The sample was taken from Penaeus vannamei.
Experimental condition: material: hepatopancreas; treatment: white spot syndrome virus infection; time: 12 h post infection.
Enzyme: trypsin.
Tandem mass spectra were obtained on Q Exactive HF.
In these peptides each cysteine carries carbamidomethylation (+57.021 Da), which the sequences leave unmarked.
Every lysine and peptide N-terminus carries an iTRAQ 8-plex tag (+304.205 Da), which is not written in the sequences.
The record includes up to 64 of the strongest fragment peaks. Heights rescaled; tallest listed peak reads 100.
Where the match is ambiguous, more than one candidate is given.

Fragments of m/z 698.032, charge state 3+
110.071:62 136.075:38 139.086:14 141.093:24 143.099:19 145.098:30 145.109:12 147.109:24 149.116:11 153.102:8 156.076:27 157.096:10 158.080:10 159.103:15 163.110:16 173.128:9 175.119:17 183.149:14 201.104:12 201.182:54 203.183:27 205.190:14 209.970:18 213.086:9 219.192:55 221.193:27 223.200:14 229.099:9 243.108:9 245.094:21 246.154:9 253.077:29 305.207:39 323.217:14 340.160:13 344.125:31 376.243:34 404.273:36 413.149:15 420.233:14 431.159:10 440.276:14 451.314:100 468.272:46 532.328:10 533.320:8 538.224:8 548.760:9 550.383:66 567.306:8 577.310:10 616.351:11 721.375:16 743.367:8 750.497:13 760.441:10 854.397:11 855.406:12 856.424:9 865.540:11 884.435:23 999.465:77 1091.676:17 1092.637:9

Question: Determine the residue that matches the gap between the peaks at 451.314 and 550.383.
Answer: Spacing 99.069 -> valine (V), residue mass 99.068.

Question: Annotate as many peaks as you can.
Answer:
451.314  y1 +K
550.383  y2 +V
750.497  y4 +SL
376.243  b1 +A
721.375  b5
884.435  b6 +Y
999.465  b7 +D
344.125  internal DPM
431.159  internal PMDS
136.075  immonium Y

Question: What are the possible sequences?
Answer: ASNSGYDPMDSLVK, probability 99%

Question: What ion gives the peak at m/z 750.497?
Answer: Ion: y4. m/z: 750.497. Corresponds to the last 4 residues (SLVK), charge 1+.

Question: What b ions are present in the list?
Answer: b1, b5, b6 and b7.

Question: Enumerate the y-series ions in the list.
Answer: y1, y2 and y4.

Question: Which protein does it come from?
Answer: T-complex protein 1 subunit zeta (C7M84_002812, A0A423TPV2), residues 687 to 700.